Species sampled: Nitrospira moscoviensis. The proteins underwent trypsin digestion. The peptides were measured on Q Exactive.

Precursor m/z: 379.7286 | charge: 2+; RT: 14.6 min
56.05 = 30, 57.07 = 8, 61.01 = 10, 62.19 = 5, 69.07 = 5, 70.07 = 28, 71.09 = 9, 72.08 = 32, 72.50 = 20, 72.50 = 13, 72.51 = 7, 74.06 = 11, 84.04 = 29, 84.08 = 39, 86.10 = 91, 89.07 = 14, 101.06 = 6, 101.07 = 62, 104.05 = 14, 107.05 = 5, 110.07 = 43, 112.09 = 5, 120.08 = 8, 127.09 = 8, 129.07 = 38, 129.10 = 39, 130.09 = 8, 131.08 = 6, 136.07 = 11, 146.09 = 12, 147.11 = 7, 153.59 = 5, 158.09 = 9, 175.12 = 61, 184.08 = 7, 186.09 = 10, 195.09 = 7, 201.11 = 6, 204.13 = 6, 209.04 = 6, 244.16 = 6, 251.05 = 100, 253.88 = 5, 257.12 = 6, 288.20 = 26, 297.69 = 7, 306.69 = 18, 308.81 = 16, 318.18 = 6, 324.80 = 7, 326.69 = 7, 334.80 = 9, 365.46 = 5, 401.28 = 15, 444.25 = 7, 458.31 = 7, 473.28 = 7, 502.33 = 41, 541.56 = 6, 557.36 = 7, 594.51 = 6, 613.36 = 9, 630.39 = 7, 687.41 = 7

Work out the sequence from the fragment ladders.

The precursor at m/z 379.7286, charge 2+, has a neutral mass of 757.443 Da.

The y series is read from the C-terminus and starts from water plus a proton (19.018):
y1 175.12: +156.10 = R
y2 288.20: +113.08 = L/I
y3 401.28: +113.08 = L/I
y4 502.33: +101.05 = T
y5 630.39: +128.06 = Q
y6 687.41: +57.02 = G
MH+ - last y ion: 71.04 = A

b ladder, read from the N-terminal end, beginning with a proton (1.007):
b ion 129.07: +128.06 = a mass that would fit Q, or A + G
b ion 257.12: +128.05 = Q

So the match is AGQTLLR, and its mass works out to 757.445 Da. The masses do not tell L from I, so that choice is not read from the ladders.

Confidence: very strong
What each peak is:
- 175.12: y1
- 288.20: y2
- 401.28: y3
- 502.33: y4
- 630.39: y5
- 687.41: y6
- 129.07: b2
- 257.12: b3
- 158.09: y1-NH3
- 613.36: y5-NH3
- 306.69: y5-H2O(2+)
- 101.07: a2
- 74.06: immonium T
- 84.04: immonium Q-NH3
- 86.10: immonium L/I
- 112.09: immonium R-NH3